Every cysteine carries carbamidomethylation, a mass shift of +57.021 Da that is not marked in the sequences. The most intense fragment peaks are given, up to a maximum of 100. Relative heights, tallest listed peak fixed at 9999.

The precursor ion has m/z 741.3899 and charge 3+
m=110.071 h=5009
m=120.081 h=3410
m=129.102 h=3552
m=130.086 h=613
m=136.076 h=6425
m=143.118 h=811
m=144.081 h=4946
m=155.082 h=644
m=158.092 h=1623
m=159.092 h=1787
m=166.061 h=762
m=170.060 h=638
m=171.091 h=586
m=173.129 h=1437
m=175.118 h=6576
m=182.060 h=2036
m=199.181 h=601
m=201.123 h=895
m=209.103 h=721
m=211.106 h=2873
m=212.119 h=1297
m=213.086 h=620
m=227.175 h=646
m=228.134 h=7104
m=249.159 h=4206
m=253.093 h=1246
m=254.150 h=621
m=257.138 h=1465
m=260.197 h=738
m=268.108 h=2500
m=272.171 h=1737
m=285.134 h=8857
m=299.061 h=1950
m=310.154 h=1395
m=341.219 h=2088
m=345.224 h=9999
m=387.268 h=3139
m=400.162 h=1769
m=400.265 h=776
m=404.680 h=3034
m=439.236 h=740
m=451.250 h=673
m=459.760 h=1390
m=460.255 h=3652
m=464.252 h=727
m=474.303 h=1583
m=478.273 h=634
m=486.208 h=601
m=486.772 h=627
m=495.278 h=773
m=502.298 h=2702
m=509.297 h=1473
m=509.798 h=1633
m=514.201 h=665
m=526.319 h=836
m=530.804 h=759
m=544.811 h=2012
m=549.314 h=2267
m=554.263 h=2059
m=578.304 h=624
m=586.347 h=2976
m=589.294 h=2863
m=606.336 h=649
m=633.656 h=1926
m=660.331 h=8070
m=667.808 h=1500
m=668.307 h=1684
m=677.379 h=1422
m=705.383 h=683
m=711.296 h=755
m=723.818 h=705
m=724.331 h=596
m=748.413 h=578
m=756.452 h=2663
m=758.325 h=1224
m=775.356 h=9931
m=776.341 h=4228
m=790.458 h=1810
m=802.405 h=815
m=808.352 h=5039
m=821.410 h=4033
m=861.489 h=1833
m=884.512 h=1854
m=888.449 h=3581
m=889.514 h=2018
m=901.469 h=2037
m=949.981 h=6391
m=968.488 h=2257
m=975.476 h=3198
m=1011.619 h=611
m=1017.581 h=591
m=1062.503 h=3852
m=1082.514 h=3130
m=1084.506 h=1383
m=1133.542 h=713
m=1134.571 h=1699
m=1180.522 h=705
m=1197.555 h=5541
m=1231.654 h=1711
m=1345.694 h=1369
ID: VQLVQHAIQAASSIDAEDGLR as its M+1 isotope [fairly high]
Elemental formula: C94H157N29O33
Share of listed intensity explained: 36%
Bonds covered: 14 of 20
Source protein: ER degradation-enhancing alpha-mannosidase-like protein 3 (EDEM3, Q9BZQ6)
Position in protein: 607-627
Taxon: Homo sapiens
Residues whose order the peaks leave open: V1-Q2, V4-I8, G19-L20
Peak identities: 110.071: immonium H, 158.092: y1-NH3, 175.118: y1, 211.106: b2-NH3, 228.134: b2, 341.219: b3, 345.224: y3, 460.255: y4, 478.273: LVQH internal, 509.297: b9^2, 509.798: b9^2 iso1, 544.811: b10^2, 589.294: y5, 660.331: y6, 758.325: y7-NH3, 775.356: y7, 888.449: y8, 889.514: b8, 975.476: y9, 1017.581: b9, 1062.503: y10, 1133.542: y11

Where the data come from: The material is from Homo sapiens. Digestion was done with trypsin. Fragmentation = HCD.